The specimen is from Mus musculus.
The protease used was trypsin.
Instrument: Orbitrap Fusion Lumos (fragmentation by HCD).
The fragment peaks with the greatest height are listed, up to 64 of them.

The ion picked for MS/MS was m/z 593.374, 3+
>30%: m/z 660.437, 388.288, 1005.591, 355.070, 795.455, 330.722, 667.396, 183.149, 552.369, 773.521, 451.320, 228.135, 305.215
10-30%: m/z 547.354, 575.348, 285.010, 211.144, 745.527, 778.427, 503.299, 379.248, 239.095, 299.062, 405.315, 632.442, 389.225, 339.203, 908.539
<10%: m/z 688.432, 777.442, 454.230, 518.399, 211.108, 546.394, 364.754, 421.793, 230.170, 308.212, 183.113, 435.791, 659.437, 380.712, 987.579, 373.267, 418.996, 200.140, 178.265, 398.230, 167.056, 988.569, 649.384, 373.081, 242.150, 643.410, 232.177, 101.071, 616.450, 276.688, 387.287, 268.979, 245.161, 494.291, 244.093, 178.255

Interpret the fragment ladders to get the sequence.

Since the precursor at m/z 593.374 has charge 3+, its neutral mass is 1777.100 Da.

y fragments, read from the C-terminus, starting with one water and one proton (19.018):
y1 451.320: +432.302 = K(+304.21)
y2 552.369: +101.049 = T
y3 667.396: +115.027 = D
y4 795.455: +128.059 = Q
y5 908.539: +113.084 = L/I
y6 1005.591: +97.052 = P
From the last y ion to the intact peptide (MH+): 772.52 = an unassigned stretch

b ions in order from the N-terminus, measured from a proton (1.007):
b2 228.135: +227.128 = a gap that could be A + R, or L/I + N, or Q + V
b3 660.437: +432.302 = K(+304.21)
b4 773.521: +113.084 = L/I

These steps get as far as {227.128}K(+304.21)LPLQDTK(+304.21), leaving the gaps open. L stands for leucine or isoleucine, which have the same mass.

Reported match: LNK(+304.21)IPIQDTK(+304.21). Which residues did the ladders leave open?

- LN: calculated 227.127, observed 227.128
Its calculated mass is 1777.096 Da, and the precursor gives 1777.100.

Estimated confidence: 0.99
Fragment assignments: 101.071: imm. Q, 183.149: int(IP-CO), 200.140: a2, 211.108: b2-NH3, 211.144: int(IP), 228.135: b2, 242.150: int(IQ), 244.093: int(QD), 276.688: y2²⁺, 305.215: intact tag, 330.722: b3²⁺, 339.203: int(PIQ), 389.225: y4-H2O²⁺, 398.230: y4²⁺, 435.791: b5²⁺, 451.320: y1, 454.230: int(PIQD), 494.291: y6-H2O²⁺, 503.299: y6²⁺, 518.399: int(K(+304.21)I-CO), 546.394: int(K(+304.21)I), 547.354: b7-H2O²⁺, 552.369: y2, 632.442: a3, 643.410: b3-NH3, 649.384: y3-H2O, 660.437: b3, 667.396: y3, 745.527: a4, 773.521: b4, 777.442: y4-H2O, 778.427: y4-NH3, 795.455: y4, 908.539: y5, 987.579: y6-H2O, 988.569: y6-NH3, 1005.591: y6